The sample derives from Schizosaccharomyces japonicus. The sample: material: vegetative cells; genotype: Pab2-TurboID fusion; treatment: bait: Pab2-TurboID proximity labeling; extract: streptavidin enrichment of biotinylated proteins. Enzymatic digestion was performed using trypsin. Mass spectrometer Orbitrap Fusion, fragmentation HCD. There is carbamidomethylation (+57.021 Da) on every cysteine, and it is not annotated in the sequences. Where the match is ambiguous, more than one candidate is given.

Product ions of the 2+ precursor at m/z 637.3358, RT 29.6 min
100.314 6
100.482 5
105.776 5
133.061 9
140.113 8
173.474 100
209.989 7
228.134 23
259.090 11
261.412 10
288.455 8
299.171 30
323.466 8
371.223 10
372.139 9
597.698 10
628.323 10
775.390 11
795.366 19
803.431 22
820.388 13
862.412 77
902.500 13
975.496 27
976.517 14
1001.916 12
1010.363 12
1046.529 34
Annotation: 775.390 [y6] | 862.412 [y7 +S] | 975.496 [y8 +I] | 1046.529 [y9 +A] | 228.134 [b2 +LN] | 299.171 [b3 +A] | 628.323 [b6 +ISE] | 371.223 [y3-NH3] | 259.090 [internal-EE]
Interpretation: LNAISEEELQK, probability 0.99
PTMs: none
Formula: C54H92N14O21
Precursor mass error: +0.7 ppm
Intensity explained: 45%
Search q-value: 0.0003
Organism: Schizosaccharomyces japonicus
Precursor neutral mass: 1272.657 Da
Residues the ladder does not order: L1-N2, E7-K11